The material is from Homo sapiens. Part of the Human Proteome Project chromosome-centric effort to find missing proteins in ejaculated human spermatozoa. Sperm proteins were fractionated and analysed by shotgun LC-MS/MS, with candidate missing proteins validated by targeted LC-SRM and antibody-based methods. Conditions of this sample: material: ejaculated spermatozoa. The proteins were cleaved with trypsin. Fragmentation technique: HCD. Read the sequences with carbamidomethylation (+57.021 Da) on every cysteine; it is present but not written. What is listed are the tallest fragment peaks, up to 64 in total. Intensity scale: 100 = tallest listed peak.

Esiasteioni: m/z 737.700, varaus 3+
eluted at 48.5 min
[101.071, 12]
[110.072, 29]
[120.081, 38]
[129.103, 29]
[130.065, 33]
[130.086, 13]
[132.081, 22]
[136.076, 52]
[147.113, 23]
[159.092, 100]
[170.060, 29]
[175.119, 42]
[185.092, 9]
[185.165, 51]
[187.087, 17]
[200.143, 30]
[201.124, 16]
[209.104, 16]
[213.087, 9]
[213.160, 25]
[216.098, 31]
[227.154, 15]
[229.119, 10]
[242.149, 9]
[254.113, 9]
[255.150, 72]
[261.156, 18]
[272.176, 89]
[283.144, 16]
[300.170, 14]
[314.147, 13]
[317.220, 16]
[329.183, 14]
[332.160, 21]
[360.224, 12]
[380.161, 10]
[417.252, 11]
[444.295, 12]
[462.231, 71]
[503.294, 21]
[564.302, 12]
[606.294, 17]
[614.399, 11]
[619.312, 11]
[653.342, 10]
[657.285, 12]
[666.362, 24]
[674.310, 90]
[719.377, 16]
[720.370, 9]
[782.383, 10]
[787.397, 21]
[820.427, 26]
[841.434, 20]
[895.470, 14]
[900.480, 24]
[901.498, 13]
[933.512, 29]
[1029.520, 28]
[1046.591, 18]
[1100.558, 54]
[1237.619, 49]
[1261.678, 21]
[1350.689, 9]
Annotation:
  175.119 y1 +R
  462.231 y4 +SAE
  674.310 y6 +PD
  787.397 y7 +I
  900.480 y8 +L
  1029.520 y9 +E
  1100.558 y10 +A
  1237.619 y11 +H
  619.312 y11²⁺
  1350.689 y12 +I
  841.434 y15²⁺ +PSF
  300.170 b2 +WL
  657.285 y6-NH3
  272.176 a2
  185.092 internal-PS
  209.104 internal-HA
  213.087 internal-DP
  314.147 internal-PSF-H2O
  332.160 internal-PSF
  653.342 internal-PSFIHA
  110.072 imm H
  120.081 imm F
  159.092 imm W
Leading candidate: WLNDPSFIHAELIPDSAER at M+1 (confidence 80%); WLN[Deamidated]DPSFIHAELIPDSAER (confidence 5%)
A deamidated peptide is hard to tell from a heavier isotope of the unmodified one.
Source protein: Semaphorin-3F (SEMA3F, Q13275); Taxon: Homo sapiens